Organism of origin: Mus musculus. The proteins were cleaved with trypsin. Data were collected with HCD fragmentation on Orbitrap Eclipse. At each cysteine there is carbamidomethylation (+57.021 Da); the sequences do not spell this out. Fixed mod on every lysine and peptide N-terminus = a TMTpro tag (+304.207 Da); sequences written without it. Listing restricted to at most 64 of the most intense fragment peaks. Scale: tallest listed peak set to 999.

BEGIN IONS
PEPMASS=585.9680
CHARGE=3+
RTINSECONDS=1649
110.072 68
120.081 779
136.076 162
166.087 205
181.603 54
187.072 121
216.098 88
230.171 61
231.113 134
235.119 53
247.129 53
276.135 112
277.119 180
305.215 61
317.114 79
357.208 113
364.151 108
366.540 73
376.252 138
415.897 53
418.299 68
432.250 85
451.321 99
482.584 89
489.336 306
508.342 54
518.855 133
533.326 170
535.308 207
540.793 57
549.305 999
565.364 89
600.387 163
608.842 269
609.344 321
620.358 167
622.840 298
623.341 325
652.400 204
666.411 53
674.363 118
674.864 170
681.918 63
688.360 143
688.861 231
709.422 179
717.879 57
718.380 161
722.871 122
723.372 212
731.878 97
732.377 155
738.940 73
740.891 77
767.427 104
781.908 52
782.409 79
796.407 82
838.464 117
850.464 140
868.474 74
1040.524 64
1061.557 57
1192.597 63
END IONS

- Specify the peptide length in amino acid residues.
  Peptide length = 12 residues.

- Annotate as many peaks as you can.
  y1 +F at 166.087; b1 +L at 418.299; b2 +D at 533.326; b3 +S at 620.358; b5++ +SR at 432.250; b7++ +PH at 549.305; b8++ +F at 622.840; b9++ +M at 688.360; b10++ +S at 731.878; y2-H2O at 276.135; y2-NH3 at 277.119; y3-NH3 at 364.151; b7-NH3++ at 540.793; b10-H2O++ at 722.871; Imm-H at 110.072; Imm-F at 120.081; intact tag at 305.215; b8++ M+1 at 623.341; b9++ M+1 at 688.861; b10-H2O++ M+1 at 723.372; b10++ M+1 at 732.377

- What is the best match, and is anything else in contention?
  LDSSRPHFMSQF
Assignment confidence: almost certain

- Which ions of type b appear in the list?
  b1, b2, b3, b5, b7, b8, b9 and b10.

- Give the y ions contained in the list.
  y1.

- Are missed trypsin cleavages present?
  No missed cleavages.

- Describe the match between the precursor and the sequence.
  Since the calculated m/z is 585.9651, the error works out to +4.9 ppm.